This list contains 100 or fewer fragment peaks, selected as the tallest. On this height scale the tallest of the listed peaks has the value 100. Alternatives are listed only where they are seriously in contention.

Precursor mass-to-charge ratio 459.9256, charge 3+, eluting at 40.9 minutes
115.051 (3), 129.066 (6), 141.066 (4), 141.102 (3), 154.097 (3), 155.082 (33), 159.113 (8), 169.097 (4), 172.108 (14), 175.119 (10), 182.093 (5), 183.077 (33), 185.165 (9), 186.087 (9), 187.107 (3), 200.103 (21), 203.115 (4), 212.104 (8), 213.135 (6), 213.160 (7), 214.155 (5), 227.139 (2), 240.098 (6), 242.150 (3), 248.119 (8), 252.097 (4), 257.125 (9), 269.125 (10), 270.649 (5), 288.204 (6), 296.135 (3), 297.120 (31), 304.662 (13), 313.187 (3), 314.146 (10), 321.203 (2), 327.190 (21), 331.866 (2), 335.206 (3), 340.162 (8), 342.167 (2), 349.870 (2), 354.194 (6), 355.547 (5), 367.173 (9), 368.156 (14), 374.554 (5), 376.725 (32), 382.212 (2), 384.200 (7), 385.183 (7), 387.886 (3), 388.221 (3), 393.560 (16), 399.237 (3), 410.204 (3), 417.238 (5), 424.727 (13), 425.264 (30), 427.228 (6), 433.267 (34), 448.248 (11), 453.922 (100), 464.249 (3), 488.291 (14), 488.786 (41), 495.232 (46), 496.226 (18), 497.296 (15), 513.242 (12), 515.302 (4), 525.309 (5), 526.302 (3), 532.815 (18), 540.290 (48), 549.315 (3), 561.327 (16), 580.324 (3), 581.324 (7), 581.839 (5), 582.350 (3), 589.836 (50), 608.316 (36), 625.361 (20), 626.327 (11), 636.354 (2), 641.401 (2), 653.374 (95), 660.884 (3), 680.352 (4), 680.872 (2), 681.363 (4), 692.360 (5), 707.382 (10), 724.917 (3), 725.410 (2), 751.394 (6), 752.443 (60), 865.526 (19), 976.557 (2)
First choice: QAGGAQIVIDHLR
Estimated confidence: 99%
Next best: nothing close
PTMs: none
Molecular formula: C59H100N20O18
Error: +1.8 ppm
Cleavages seen: 12 of 12
Neutral mass: 1376.755 Da
Residues the ladder does not order: none
Fragment matches:
m/z 115.05: int GG
m/z 129.07: int AG
m/z 172.11: a2
m/z 175.12: y1
m/z 182.09: b2-H2O
m/z 183.08: b2-NH3
m/z 185.17: int IV-CO
m/z 186.09: int AGG
m/z 200.10: b2
m/z 213.14: y3++
m/z 213.16: int IV
m/z 214.16: int QI-CO
m/z 240.10: b3-NH3
m/z 242.15: int QI
m/z 257.13: b3
m/z 270.65: y4++
m/z 288.20: y2
m/z 296.14: b4-H2O
m/z 297.12: b4-NH3
m/z 313.19: int AQI
m/z 314.15: b4
m/z 327.19: y5++
m/z 367.17: b5-H2O
m/z 368.16: b5-NH3
m/z 374.55: y10+++
m/z 376.73: y6++
m/z 385.18: b5
m/z 393.56: y11+++
m/z 417.24: y12+++
m/z 425.26: y3
m/z 433.27: y7++
m/z 453.92: precursor-H2O+++
m/z 488.29: y8-H2O++
m/z 488.79: y8-NH3++
m/z 495.23: b6-H2O
m/z 497.30: y8++
m/z 513.24: b6
m/z 532.82: y9++
m/z 540.29: y4
m/z 561.33: y10++
m/z 581.32: y11-NH3++
m/z 589.84: y11++
m/z 608.32: b7-H2O
m/z 625.36: y12++
m/z 626.33: b7
m/z 653.37: y5
m/z 707.38: b8-H2O
m/z 752.44: y6
m/z 865.53: y7
m/z 976.56: y8-NH3

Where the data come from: The sample was obtained from Homo sapiens. Fragmentation was carried out by HCD.